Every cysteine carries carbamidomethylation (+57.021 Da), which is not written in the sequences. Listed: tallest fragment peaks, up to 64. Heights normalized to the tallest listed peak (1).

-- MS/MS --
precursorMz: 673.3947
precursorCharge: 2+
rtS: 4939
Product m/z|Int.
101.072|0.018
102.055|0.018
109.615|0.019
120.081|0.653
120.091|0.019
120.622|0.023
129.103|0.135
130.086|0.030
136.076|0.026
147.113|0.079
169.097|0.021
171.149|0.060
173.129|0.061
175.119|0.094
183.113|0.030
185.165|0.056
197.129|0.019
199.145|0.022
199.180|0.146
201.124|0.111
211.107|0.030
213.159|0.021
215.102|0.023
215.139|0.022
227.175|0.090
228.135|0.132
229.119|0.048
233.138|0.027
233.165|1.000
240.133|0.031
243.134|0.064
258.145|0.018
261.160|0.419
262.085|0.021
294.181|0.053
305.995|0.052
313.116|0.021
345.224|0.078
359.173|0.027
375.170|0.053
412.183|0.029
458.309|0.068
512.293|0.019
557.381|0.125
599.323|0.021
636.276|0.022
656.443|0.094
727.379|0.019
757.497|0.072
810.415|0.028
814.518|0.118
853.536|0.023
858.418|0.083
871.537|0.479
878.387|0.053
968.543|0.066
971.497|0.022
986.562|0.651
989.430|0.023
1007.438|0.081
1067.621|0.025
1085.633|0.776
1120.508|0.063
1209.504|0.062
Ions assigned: y1 175.119; y3 345.224; y4 458.309; y5 557.381; y6 656.443; y7 757.497; y8 814.518; y9 871.537; y10 986.562; y11 1085.633; b2 261.160; y10-H2O 968.543; y11-H2O 1067.621; a2 233.165; int. VV-CO 171.149; int. TV-CO 173.129; int. TV-H2O 183.113; int. IV-CO 185.165; int. VV 199.145; int. TV 201.124; int. IV 213.159; int. VD 215.102; int. GTV-H2O 240.133; int. GTV 258.145; immonium F 120.081
Top hit: FIVDGGTVVLAVR (confident)
Mods: none
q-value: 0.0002
From protein: Nitroreductase-family protein (CD630_11250, Q18AY4)
Protein positions: 220-232
Taxon: Clostridioides difficile
Precursor neutral mass: 1344.775 Da
Stretches of unproven order: F1-I2, A11-V12

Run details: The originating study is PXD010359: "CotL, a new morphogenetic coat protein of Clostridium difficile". Sample origin: Clostridioides difficile 630. The study characterises CotL, a spore coat protein of Clostridioides difficile needed for assembly of the spore coat and exosporium. Shotgun proteomics of purified spores was used to identify spore proteins. Only one run, from strain 630 spores, is deposited here. The sample: strain: 630; material: spores; extract: total spore proteins, urea 8 M. Protein cleavage by trypsin. MS instrument: Q Exactive HF | fragmentation: HCD.